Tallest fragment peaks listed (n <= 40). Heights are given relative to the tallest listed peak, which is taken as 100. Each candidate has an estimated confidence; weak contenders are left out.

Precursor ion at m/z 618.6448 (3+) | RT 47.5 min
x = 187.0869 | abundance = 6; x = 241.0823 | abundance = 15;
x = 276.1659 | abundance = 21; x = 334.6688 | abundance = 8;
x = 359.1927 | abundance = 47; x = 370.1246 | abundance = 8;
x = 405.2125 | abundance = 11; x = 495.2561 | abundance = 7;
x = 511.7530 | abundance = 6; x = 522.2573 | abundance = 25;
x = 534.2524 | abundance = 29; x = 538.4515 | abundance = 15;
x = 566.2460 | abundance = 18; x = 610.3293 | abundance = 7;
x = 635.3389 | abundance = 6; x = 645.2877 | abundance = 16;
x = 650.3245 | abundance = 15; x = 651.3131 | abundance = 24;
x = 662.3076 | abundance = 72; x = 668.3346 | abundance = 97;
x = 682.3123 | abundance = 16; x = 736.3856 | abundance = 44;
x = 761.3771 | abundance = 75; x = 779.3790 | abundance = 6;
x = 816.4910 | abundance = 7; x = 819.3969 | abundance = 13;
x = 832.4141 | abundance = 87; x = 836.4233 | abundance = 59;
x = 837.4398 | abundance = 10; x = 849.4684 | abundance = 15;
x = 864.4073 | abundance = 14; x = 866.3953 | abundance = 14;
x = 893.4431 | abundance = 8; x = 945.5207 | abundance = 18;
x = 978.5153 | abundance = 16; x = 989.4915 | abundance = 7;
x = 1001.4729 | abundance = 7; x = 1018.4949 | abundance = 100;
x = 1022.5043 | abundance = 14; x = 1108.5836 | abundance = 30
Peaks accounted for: y2 276.1659 | y3 405.2125 | y4 534.2524 | y5 662.3076 | y6 761.3771 | y7 832.4141 | y8 1018.4949 | b7 668.3346 | b9 836.4233 | b10 1022.5043 | y5-NH3 645.2877 | y8-NH3 1001.4729 | b7-H2O 650.3245 | b7-NH3 651.3131 | b9-NH3 819.3969
Rank 1: APVATNNPAWAVQEETR, 0.99
Mods: none | Elemental formula: C80H124N24O27 | Precursor error: +3.1 ppm | Explained intensity: 63% | Bond coverage: 8 of 16 | Order taken from the database: A1-N7, P8-A9, T16-R17

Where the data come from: Taxonomy: Homo sapiens. Digest: trypsin. The technique used to fragment the peptides was HCD.